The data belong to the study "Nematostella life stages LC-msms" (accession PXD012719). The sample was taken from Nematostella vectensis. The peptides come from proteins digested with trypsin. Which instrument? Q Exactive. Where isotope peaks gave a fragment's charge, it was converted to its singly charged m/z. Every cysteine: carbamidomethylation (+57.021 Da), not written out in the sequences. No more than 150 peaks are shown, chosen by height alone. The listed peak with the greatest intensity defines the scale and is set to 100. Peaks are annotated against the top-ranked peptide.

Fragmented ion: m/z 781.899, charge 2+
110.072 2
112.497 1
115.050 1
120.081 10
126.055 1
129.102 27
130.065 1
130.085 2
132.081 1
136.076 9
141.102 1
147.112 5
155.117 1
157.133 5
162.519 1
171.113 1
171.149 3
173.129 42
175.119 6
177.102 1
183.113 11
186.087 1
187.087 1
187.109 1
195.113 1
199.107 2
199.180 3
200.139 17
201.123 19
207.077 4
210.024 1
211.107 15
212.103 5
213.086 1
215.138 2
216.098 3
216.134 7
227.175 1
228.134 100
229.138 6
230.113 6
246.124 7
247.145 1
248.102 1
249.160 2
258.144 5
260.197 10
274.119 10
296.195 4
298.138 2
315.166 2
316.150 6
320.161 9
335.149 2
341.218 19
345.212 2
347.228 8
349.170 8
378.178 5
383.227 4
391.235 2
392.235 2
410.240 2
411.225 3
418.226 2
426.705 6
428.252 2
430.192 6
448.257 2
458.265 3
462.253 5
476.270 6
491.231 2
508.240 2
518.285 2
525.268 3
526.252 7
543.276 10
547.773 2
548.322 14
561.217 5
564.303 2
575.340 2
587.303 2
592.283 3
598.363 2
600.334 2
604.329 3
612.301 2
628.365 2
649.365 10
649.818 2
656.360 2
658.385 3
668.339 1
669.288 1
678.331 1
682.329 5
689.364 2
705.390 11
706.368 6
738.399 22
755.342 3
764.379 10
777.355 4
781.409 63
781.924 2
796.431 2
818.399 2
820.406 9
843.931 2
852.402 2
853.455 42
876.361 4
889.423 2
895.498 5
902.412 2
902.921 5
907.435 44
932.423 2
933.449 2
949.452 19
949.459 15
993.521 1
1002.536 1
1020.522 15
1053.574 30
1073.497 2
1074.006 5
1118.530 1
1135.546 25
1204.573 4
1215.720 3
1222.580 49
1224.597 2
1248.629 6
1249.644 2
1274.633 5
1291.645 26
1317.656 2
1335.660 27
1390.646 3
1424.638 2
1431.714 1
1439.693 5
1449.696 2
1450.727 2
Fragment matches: 260.197 is y2+ +KI; 347.228 is y3+ +S; 476.270 is y4+ +E; 604.329 is y5+ +Q; 820.406 is y7+ +DT; 907.435 is y8+ +S; 1020.522 is y9+ +I; 1135.546 is y10+ +D; 1222.580 is y11+ +S; 1335.660 is y12+ +L; 668.339 is y12++; 1449.696 is y13+ +N; 228.134 is b2+ +IN; 341.218 is b3+ +L; 428.252 is b4+ +S; 543.276 is b5+ +D; 656.360 is b6+ +I; 458.265 is y4-H2O+; 587.303 is y5-NH3+; 889.423 is y8-H2O+; 1118.530 is y10-NH3+; 1204.573 is y11-H2O+; 1317.656 is y12-H2O+; 211.107 is b2-NH3+; 410.240 is b4-H2O+; 411.225 is b4-NH3+; 525.268 is b5-H2O+; 526.252 is b5-NH3+; 200.139 is a2+; 628.365 is a6+; 173.129 is internal-LS-CO; 183.113 is internal-LS-H2O; 201.123 is internal-LS; 212.103 is internal-TQ-H2O; 216.134 is internal-SK; 230.113 is internal-TQ; 298.138 is internal-LSD-H2O; 315.166 is internal-NLS; 316.150 is internal-LSD; 430.192 is internal-NLSD; 229.138 is b2+ isotope
Likeliest peptide: INLSDISDTQESKI 99%
Mods: none
Chemical formula: C65H111N17O27
Cleavages seen: 11 of 13
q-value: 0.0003
Species: Nematostella vectensis